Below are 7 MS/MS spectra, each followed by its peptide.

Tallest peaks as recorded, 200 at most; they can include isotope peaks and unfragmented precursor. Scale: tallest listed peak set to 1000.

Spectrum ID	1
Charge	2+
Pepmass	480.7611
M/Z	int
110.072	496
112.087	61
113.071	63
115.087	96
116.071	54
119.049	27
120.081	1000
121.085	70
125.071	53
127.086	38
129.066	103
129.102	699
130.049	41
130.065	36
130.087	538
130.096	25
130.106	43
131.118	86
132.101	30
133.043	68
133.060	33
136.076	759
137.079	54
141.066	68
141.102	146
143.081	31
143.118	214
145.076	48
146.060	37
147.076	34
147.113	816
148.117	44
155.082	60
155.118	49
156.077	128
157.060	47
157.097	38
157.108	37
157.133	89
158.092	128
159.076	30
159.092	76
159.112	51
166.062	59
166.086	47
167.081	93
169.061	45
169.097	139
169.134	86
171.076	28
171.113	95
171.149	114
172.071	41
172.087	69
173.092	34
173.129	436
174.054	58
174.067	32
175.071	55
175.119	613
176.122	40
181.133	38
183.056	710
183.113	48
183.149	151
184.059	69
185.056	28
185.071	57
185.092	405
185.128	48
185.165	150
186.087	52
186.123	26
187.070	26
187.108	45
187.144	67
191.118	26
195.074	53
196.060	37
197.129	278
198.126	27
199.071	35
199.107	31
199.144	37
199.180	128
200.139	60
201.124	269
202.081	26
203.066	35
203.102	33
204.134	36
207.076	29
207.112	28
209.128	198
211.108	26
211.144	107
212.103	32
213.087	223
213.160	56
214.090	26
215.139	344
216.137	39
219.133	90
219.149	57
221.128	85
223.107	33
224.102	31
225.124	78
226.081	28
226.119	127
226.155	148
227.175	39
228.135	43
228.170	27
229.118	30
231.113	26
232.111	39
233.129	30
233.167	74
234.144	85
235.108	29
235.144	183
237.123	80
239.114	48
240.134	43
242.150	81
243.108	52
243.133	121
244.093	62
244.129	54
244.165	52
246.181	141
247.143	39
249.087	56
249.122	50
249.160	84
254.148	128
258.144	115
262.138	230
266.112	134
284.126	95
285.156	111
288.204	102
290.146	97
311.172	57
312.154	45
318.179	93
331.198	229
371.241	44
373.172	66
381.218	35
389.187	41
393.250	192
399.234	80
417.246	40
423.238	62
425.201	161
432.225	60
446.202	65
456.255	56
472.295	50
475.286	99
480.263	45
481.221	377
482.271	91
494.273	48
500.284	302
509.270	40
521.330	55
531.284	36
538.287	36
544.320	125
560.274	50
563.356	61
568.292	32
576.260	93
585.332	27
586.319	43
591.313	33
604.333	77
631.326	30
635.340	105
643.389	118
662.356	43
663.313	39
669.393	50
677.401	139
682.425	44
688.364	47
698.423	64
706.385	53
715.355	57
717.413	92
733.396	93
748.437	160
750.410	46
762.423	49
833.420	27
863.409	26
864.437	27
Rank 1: DPANGIFVK
Match probability: 0.98
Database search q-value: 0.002; Order not fixed by the main ion series: D1-P2, G5-I6
Annotation:
ion	m/z
y(1) +K	147.113
y(2) +V	246.181
y(3) +F	393.250
y(5) +GI	563.356
y(6) +N	677.401
y(7) +A	748.437
b(2) +DP	213.087
b(3) +A	284.126
y(1)-H2O	129.102
y(1)-NH3	130.087
y(2)-H2O	228.170
b(2)-H2O	195.074
b(3)-H2O	266.112
a(2)	185.092
internal ANG	243.108
internal NGI	285.156
internal GIF	318.179
internal NGIF	432.225
Imm-F	120.081
Imm-F iso1	121.085
y(1) iso1	148.117
b(2) iso1	214.090

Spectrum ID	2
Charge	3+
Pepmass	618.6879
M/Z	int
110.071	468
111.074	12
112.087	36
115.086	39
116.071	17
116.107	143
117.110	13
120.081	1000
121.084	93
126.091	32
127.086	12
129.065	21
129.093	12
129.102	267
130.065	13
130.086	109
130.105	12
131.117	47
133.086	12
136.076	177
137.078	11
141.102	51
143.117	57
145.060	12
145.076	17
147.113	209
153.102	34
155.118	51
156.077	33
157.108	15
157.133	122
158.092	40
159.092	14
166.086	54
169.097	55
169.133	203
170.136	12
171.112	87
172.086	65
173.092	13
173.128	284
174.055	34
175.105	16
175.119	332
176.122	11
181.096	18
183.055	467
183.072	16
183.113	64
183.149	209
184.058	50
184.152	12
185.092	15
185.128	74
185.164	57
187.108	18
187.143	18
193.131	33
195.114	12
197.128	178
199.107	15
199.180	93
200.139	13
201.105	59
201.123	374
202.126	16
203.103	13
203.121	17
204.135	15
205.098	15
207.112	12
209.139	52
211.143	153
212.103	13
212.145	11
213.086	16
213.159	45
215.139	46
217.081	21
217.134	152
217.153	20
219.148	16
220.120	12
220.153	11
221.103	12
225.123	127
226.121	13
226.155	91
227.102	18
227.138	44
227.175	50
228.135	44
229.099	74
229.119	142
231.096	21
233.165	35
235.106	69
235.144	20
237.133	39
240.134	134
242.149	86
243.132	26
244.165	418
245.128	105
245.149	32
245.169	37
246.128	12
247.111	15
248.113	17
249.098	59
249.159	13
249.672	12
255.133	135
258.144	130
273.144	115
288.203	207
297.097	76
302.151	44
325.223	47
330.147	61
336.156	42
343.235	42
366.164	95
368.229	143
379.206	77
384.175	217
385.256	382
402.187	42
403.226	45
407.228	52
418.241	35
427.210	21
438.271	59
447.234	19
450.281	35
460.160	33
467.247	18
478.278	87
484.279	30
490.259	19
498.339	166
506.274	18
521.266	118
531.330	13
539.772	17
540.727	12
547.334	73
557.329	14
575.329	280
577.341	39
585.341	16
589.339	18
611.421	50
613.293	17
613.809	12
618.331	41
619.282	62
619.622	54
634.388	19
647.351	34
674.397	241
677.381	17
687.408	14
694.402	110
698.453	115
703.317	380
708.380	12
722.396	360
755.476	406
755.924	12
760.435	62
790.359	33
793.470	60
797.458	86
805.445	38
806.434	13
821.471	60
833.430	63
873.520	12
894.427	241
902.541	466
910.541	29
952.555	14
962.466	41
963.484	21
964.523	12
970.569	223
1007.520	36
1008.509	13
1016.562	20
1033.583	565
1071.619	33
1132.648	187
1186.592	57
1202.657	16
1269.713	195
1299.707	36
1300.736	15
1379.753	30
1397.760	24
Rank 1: FPVIQHVMFGSLLPIR
Match probability: 0.99
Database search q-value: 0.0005; Protein match: Serine/threonine-protein phosphatase 2A activator (LOC118262483, A0A9R0EF00); Order not fixed by the main ion series: F1-P2
Annotation:
ion	m/z
y(1) +R	175.119
y(2) +I	288.203
y(3) +P	385.256
y(3)++	193.131
y(4) +L	498.339
y(4)++	249.672
y(5) +L	611.421
y(6) +S	698.453
y(7) +G	755.476
y(8) +F	902.541
y(9) +M	1033.583
y(10) +V	1132.648
y(11) +H	1269.713
y(12) +Q	1397.760
y(13)++ +I	755.924
b(2) +FP	245.128
b(5) +VIQ	585.341
b(6) +H	722.396
b(7) +V	821.471
y(1)-H2O	157.108
y(1)-NH3	158.092
y(3)-NH3	368.229
y(9)-NH3	1016.562
y(12)-H2O	1379.753
b(11)-NH3++	613.809
a(2)	217.134
a(6)	694.402
a(7)	793.470
internal GSL-H2O	240.134
internal GSL	258.144
internal IQH	379.206
internal PVIQ	438.271
internal VIQH	478.278
internal PVIQH	575.329
internal PVIQHV	674.397
Imm-H	110.071
Imm-R-NH3	112.087
Imm-F	120.081
Imm-H iso1	111.074
Imm-F iso1	121.084
y(1) iso1	176.122

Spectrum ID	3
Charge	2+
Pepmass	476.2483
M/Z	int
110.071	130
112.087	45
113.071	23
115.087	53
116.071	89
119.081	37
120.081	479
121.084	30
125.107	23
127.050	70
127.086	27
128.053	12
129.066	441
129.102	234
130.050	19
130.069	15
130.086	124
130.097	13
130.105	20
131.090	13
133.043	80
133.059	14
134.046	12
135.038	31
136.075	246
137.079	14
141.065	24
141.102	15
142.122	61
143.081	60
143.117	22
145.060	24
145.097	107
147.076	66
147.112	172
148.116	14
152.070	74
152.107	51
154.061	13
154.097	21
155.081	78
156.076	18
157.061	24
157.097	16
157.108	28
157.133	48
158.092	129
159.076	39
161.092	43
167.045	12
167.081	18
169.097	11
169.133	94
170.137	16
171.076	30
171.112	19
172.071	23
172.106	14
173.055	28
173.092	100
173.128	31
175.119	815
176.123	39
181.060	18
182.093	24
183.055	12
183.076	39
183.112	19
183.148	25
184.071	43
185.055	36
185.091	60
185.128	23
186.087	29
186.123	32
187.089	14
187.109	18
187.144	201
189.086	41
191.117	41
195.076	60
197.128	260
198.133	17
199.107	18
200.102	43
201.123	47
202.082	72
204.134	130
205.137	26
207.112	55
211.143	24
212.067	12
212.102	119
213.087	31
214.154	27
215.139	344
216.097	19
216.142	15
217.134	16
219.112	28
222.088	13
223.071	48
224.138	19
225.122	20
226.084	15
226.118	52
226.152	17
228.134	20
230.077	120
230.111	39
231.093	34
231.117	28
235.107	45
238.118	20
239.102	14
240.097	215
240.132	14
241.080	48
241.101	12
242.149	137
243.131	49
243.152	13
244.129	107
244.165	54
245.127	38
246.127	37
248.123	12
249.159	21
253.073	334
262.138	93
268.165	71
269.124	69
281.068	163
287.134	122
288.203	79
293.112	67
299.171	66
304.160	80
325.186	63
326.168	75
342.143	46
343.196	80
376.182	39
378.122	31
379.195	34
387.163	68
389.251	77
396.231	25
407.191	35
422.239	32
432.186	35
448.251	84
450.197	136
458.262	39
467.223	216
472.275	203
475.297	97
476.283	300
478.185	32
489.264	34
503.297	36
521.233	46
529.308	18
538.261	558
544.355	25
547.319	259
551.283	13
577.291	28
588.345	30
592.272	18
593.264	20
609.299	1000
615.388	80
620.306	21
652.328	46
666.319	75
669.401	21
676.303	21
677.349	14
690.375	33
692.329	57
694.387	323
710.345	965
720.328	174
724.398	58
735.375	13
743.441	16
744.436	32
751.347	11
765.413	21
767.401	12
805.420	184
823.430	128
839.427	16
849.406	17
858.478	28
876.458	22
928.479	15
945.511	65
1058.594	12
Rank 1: GALTAAYER
Match probability: 0.99
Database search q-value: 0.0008; Protein match: Exosome RNA helicase MTR4 (LOC126911517, A0A2H1V9T2); Order not fixed by the main ion series: G1-A2
Annotation:
ion	m/z
y(1) +R	175.119
y(2) +E	304.160
y(3) +Y	467.223
y(4) +A	538.261
y(5) +A	609.299
y(6) +T	710.345
y(7) +L	823.430
b(2) +GA	129.066
b(3) +L	242.149
b(4) +T	343.196
y(1)-H2O	157.108
y(1)-NH3	158.092
y(2)-NH3	287.134
y(3)-NH3	450.197
y(4)-NH3	521.233
y(5)-NH3	592.272
y(6)-H2O	692.329
y(7)-H2O	805.420
y(8)-H2O	876.458
b(3)-H2O	224.138
b(4)-H2O	325.186
a(3)	214.154
internal AA-CO	115.087
internal AA	143.081
internal TA-CO	145.097
internal TA-H2O	155.081
internal AL-CO	157.133
internal TA	173.092
internal AL	185.128
internal LT-CO	187.144
internal LT-H2O	197.128
internal AY-CO	207.112
internal LT	215.139
internal TAA-H2O	226.118
internal AY	235.107
internal TAA	244.129
internal YE	293.112
internal TAAY	407.191
Imm-R-NH3	112.087
Imm-Y	136.075
b(2) iso1	130.069
Imm-Y iso1	137.079
y(1) iso1	176.123
internal LT-H2O iso1	198.133
internal LT iso1	216.142
b(3) iso1	243.152

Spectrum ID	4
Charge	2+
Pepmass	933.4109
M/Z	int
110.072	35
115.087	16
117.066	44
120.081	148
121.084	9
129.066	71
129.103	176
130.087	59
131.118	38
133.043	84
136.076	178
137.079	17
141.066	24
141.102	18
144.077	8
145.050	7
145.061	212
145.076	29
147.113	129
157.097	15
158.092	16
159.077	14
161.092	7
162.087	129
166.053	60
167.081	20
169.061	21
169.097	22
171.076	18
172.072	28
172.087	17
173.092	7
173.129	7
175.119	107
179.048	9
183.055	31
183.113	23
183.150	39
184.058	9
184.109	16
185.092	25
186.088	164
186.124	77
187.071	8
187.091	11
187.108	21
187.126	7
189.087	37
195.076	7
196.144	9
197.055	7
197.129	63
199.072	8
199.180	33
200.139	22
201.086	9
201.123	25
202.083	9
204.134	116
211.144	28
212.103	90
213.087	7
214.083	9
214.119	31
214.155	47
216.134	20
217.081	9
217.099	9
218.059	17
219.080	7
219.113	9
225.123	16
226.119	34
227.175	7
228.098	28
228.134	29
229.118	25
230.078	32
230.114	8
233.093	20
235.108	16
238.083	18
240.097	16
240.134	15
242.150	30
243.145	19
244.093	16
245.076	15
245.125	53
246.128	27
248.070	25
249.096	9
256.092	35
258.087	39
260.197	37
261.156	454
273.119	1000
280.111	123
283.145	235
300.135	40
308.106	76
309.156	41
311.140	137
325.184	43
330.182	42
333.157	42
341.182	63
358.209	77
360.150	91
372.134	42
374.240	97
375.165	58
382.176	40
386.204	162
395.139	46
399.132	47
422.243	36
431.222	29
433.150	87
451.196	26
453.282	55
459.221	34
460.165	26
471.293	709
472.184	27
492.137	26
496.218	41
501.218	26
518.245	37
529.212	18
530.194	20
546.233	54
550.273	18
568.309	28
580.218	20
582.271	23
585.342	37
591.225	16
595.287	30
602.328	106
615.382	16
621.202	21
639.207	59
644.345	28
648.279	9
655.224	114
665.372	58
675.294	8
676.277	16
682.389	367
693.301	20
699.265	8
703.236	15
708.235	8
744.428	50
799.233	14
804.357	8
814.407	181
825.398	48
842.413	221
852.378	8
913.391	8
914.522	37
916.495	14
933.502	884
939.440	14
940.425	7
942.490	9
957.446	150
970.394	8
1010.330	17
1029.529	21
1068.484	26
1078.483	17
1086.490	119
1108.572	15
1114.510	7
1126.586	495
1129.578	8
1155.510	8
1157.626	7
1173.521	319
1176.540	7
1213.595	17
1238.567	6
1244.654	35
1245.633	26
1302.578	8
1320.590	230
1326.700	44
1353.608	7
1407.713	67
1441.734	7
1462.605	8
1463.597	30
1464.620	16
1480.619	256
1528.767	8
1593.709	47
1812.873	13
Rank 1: SGQIC[Carbamidomethyl]FSEDC[Carbamidomethyl]PNPLGGK
Match probability: 0.99
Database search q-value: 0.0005; Order not fixed by the main ion series: S1-G2
Annotation:
ion	m/z
y(1) +K	147.113
y(2) +G	204.134
y(3) +G	261.156
y(4) +L	374.240
y(5) +P	471.293
y(6) +N	585.342
y(7) +P	682.389
y(8) +C[Carbamidomethyl]	842.413
y(9) +D	957.446
y(10) +E	1086.490
y(11) +S	1173.521
y(12) +F	1320.590
y(13) +C[Carbamidomethyl]	1480.619
y(14) +I	1593.709
b(2) +SG	145.061
b(3) +Q	273.119
b(4) +I	386.204
b(5) +C[Carbamidomethyl]	546.233
b(6) +F	693.301
y(1)-H2O	129.103
y(1)-NH3	130.087
y(2)-H2O	186.124
y(2)-NH3	187.108
y(3)-H2O	243.145
y(6)-NH3	568.309
y(8)-NH3	825.398
y(9)-H2O	939.440
y(9)-NH3	940.425
y(10)-H2O	1068.484
y(11)-H2O	1155.510
y(12)-H2O	1302.578
y(13)-H2O	1462.605
y(13)-NH3	1463.597
y(15)-H2O++	852.378
b(3)-NH3	256.092
b(5)-NH3	529.212
b(6)-H2O	675.294
b(6)-NH3	676.277
a(2)	117.066
a(3)	245.125
a(4)	358.209
internal GQ-CO	158.092
internal PL-CO	183.150
internal PN-CO	184.109
internal GQ	186.088
internal SE-CO	189.087
internal SE-H2O	199.072
internal PL	211.144
internal PN	212.103
internal QI-CO	214.155
internal SE	217.081
internal FS-H2O	217.099
internal LGG	228.134
internal FS	235.108
internal QI	242.150
internal ED	245.076
internal C[Carbamidomethyl]F-CO	280.111
internal C[Carbamidomethyl]F	308.106
internal PNP	309.156
internal NPL	325.184
internal C[Carbamidomethyl]PN	372.134
internal C[Carbamidomethyl]FS	395.139
internal PNPL	422.243
internal SEDC[Carbamidomethyl]	492.137
Imm-F	120.081
Imm-C(cam)	133.043
Imm-F iso1	121.084
internal GQ iso1	187.091

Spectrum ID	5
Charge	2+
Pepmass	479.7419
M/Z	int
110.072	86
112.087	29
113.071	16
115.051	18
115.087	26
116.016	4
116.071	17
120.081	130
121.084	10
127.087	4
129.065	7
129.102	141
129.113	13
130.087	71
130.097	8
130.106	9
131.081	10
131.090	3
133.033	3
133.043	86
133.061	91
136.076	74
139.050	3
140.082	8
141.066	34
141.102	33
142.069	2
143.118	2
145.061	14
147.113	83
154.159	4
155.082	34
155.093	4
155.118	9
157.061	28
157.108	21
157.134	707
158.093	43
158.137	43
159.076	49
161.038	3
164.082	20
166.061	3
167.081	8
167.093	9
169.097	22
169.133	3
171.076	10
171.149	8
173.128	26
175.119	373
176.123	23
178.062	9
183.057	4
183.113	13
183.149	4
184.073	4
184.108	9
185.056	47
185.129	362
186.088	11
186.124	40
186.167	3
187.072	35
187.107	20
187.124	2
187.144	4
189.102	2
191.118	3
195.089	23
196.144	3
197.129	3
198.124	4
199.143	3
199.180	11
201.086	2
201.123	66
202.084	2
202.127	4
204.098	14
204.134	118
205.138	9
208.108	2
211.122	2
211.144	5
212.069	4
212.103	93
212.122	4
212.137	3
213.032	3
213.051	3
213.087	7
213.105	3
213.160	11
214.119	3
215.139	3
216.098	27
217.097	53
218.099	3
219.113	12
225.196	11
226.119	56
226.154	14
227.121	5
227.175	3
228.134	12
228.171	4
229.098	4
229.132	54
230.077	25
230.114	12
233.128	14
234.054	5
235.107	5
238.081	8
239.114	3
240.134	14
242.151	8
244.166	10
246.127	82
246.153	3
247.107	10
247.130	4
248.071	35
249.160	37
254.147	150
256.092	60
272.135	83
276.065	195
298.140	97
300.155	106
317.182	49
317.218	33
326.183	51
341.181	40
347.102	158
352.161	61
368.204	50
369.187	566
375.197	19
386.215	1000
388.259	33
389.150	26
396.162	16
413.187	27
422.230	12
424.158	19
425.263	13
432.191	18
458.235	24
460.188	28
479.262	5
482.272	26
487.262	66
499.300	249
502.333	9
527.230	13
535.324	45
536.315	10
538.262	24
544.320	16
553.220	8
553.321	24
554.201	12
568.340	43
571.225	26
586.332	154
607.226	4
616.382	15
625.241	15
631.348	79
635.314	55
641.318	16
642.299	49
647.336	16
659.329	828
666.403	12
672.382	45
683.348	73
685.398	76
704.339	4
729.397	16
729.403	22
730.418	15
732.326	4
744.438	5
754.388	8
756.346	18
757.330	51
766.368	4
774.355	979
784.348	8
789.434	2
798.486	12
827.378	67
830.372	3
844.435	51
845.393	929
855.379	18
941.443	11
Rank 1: IADC[Carbamidomethyl]IPNR
Match probability: 0.99
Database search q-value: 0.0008; Order not fixed by the main ion series: P6-N7
Annotation:
ion	m/z
y(1) +R	175.119
y(3) +PN	386.215
y(4) +I	499.300
y(5) +C[Carbamidomethyl]	659.329
y(6) +D	774.355
y(7) +A	845.393
b(2) +IA	185.129
b(3) +D	300.155
b(4) +C[Carbamidomethyl]	460.188
y(1)-H2O	157.108
y(1)-NH3	158.093
y(2)-NH3	272.135
y(3)-H2O	368.204
y(3)-NH3	369.187
y(4)-NH3	482.272
y(5)-NH3	642.299
y(6)-H2O	756.346
y(6)-NH3	757.330
y(7)-H2O	827.378
a(2)	157.134
a(4)	432.191
internal AD-CO	159.076
internal IP-CO	183.149
internal PN-CO	184.108
internal AD	187.072
internal IP	211.144
internal PN	212.103
internal DC[Carbamidomethyl]-CO	248.071
internal DC[Carbamidomethyl]	276.065
internal ADC[Carbamidomethyl]	347.102
internal DC[Carbamidomethyl]I	389.150
Imm-R-NH3	112.087
Imm-R	129.113
Imm-C(cam)	133.043
a(2) iso1	158.137
y(1) iso1	176.123

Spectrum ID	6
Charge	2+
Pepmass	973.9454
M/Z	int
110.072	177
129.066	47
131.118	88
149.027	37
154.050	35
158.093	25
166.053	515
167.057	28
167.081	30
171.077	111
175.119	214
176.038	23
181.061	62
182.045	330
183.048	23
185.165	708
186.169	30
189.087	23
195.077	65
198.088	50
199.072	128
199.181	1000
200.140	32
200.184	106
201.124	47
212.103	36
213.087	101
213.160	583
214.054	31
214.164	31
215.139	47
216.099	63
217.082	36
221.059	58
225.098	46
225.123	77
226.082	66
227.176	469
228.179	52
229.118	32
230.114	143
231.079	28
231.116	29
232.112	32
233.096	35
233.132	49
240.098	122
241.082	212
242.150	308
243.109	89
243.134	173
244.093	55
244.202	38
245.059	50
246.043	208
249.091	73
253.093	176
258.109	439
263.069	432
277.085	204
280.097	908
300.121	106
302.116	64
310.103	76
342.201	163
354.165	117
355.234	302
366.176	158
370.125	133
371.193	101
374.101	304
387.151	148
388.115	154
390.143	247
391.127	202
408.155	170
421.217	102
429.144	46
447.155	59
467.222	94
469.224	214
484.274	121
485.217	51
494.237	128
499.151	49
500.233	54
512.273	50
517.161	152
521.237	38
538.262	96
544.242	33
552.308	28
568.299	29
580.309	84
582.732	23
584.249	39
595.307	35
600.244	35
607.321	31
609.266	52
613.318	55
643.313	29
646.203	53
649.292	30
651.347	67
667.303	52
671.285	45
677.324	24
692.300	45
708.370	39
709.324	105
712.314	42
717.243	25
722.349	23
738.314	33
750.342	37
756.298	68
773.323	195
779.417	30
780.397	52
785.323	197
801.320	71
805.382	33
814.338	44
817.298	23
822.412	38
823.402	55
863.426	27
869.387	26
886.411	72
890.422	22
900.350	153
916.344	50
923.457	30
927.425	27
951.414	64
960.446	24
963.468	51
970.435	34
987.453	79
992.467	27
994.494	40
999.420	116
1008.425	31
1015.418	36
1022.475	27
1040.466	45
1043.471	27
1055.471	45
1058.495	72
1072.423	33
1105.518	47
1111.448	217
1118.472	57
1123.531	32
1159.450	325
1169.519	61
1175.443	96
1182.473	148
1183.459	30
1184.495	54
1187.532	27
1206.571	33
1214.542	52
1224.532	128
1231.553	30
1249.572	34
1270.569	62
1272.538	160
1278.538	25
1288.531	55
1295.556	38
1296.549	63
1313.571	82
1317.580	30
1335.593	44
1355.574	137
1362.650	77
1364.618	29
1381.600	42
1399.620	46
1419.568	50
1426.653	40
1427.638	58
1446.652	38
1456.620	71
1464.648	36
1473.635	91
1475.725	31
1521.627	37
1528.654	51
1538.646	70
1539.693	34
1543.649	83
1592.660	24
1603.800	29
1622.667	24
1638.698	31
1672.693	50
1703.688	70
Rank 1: LLQEEM[Oxidation]EATLHDIQNM[Oxidation]
Match probability: 0.99
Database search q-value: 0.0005; Order not fixed by the main ion series: H11-D12
Annotation:
ion	m/z
y(1) +M[Oxidation]	166.053
y(2) +N	280.097
y(3) +Q	408.155
y(4) +I	521.237
y(6) +HD	773.323
y(7) +L	886.411
y(8) +T	987.453
y(8)++	494.237
y(9) +A	1058.495
y(10) +E	1187.532
y(13) +EEM[Oxidation]	1592.660
b(2) +LL	227.176
b(3) +Q	355.234
b(4) +E	484.274
b(5) +E	613.318
b(8) +M[Oxidation]EA	960.446
b(12)	1426.653
y(2)-CH4SO	216.099
y(2)-NH3	263.069
y(3)-H2O	390.143
y(3)-NH3	391.127
y(6)-CH4SO	709.324
y(6)-NH3	756.298
y(7)-CH4SO	822.412
y(7)-NH3	869.387
y(8)-CH4SO	923.457
y(8)-NH3	970.435
y(9)-CH4SO	994.494
y(10)-CH4SO	1123.531
y(10)-H2O	1169.519
y(11)-CH4SO	1270.569
y(12)-CH4SO	1399.620
y(13)-CH4SO	1528.654
y(14)-NH3	1703.688
b(5)-H2O	595.307
b(9)-H2O	1043.471
b(12)-CH4SO	1362.650
b(14)-CH4SO	1603.800
a(2)	199.181
internal LHD	366.176
internal LQE	371.193
internal QEE	387.151
internal TLHD	467.222
internal LQEE	500.233
Imm-H	110.072
y(1) iso1	167.057
a(2) iso1	200.184
b(2) iso1	228.179

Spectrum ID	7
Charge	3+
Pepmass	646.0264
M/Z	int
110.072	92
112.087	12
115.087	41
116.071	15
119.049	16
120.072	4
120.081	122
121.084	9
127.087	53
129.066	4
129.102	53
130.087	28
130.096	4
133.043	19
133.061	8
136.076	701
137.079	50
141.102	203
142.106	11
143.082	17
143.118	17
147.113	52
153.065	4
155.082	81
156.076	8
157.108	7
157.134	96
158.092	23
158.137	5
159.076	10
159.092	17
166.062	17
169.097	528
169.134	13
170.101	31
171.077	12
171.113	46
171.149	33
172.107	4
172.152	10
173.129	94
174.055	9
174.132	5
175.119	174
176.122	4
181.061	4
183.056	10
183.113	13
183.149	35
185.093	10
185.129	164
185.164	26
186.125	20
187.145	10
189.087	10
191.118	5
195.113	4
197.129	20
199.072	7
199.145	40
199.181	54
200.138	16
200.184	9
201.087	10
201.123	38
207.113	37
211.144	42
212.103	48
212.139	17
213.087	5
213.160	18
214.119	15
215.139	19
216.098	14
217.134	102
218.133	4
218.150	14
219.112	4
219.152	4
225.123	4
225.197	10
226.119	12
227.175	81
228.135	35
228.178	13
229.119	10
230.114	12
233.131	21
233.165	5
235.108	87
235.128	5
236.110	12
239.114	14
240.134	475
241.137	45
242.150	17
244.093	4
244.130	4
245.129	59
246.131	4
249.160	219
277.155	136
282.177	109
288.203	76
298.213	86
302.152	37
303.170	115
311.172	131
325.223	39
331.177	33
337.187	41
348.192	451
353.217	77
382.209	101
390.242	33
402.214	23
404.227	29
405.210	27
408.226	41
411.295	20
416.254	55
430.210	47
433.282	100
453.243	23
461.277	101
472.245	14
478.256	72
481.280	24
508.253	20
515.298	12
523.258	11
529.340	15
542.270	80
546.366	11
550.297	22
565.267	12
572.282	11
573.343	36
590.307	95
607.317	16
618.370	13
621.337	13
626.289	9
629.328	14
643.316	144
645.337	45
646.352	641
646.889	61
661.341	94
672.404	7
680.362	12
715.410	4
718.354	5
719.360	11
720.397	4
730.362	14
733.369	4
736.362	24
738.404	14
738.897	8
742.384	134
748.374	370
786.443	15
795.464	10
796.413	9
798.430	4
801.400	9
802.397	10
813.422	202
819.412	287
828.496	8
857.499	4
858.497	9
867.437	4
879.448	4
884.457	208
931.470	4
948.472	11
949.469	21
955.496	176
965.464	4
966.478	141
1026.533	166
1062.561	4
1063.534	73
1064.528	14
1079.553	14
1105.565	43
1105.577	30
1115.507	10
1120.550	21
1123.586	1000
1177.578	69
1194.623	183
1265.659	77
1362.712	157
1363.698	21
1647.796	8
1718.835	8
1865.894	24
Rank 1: LAYILPAAPAAAAVTHTER
Match probability: 0.99
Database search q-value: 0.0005; Order not fixed by the main ion series: L1-A2, T17-E18
Annotation:
ion	m/z
y(1) +R	175.119
y(3) +TE	405.210
y(4) +H	542.270
y(5) +T	643.316
y(6) +V	742.384
y(7) +A	813.422
y(8) +A	884.457
y(9) +A	955.496
y(9)++	478.256
y(10) +A	1026.533
y(11) +P	1123.586
y(12) +A	1194.623
y(13) +A	1265.659
y(14) +P	1362.712
y(15)++ +L	738.404
b(2) +LA	185.129
b(3) +Y	348.192
b(4) +I	461.277
y(1)-H2O	157.108
y(1)-NH3	158.092
y(5)-NH3	626.289
y(8)-NH3	867.437
y(11)-H2O	1105.577
a(2)	157.134
a(4)	433.282
internal AA-CO	115.087
internal PA-CO	141.102
internal AA	143.082
internal AV-CO	143.118
internal PA	169.097
internal AV	171.113
internal VT-CO	173.129
internal VT-H2O	183.113
internal LP-CO	183.149
internal IL-CO	199.181
internal VT	201.123
internal AY-CO	207.113
internal LP	211.144
internal AAA	214.119
internal IL	227.175
internal AY	235.108
internal TH	239.114
internal PAA	240.134
internal AAV	242.150
internal YI-CO	249.160
internal YI	277.155
internal AAPA	311.172
internal PAAP	337.187
internal LPAA	353.217
internal PAAAA	382.209
internal YIL	390.242
internal PAAPA	408.226
internal PAAAAV	481.280
Imm-H	110.072
Imm-R-NH3	112.087
Imm-Y	136.076
Imm-Y iso1	137.079
internal PA-CO iso1	142.106
a(2) iso1	158.137
internal PA iso1	170.101
internal VT-CO iso1	174.132
y(1) iso1	176.122
internal IL-CO iso1	200.184
internal IL iso1	228.178
internal AY iso1	236.110
internal PAA iso1	241.137

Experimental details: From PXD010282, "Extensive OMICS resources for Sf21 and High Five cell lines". Organisms in this study: Spodoptera frugiperda and Trichoplusia ni. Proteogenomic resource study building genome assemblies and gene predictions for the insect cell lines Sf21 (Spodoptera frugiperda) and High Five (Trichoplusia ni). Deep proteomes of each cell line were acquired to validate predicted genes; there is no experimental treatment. enzyme=trypsin. Where isotope peaks gave a fragment's charge, it was converted to its singly charged m/z.